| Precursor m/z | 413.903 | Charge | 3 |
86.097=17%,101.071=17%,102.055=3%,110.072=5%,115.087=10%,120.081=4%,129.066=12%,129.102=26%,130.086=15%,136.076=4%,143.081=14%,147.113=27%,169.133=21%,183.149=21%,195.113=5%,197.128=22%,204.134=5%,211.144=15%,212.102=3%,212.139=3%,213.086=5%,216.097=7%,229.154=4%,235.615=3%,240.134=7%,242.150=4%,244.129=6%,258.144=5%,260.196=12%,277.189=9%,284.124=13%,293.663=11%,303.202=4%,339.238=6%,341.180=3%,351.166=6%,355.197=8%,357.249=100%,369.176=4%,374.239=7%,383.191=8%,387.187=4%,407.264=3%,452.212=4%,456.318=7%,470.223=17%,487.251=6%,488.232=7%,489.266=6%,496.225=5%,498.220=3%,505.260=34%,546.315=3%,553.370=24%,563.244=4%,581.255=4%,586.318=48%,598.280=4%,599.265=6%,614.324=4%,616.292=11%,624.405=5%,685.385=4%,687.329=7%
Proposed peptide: KEETQAPVPLK (prob. 0.99)
Share of listed intensity explained: 61%
Bond coverage: 9 of 10
Organism: Sparus aurata
Precursor neutral mass: 1238.687 Da
Order not fixed by the main ion series: K1-E2
Peak annotations:
357.25: y3
147.11: y1
129.10: y1-H2O
553.37: y5
197.13: int(PV)
183.15: int(PL-CO)
169.13: int(PV-CO)
101.07: immonium Q
470.22: b4-H2O
86.10: immonium L/I
211.14: int(PL)
130.09: y1-NH3
260.20: y2
616.29: b5
277.19: y5 2+
240.13: b2-H2O
687.33: b6
456.32: y4
488.23: b4
599.27: b5-NH3
339.24: y3-H2O
258.14: b2
624.41: y6
369.18: b3-H2O
387.19: b3
598.28: b5-H2O
102.06: immonium E
235.62: b4-H2O 2+
407.26: int(PVPL)
Looks chimeric with: AAVPDAVGK (2+), giving b2 143.08, y2 204.13, b3 242.15, y3 303.20, y4 374.24, y5 489.27, y6 586.32, y7 685.39

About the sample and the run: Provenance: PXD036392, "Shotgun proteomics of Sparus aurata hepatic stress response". This one is from Sparus aurata. The proteins underwent trypsin digestion. The instrument was Q Exactive.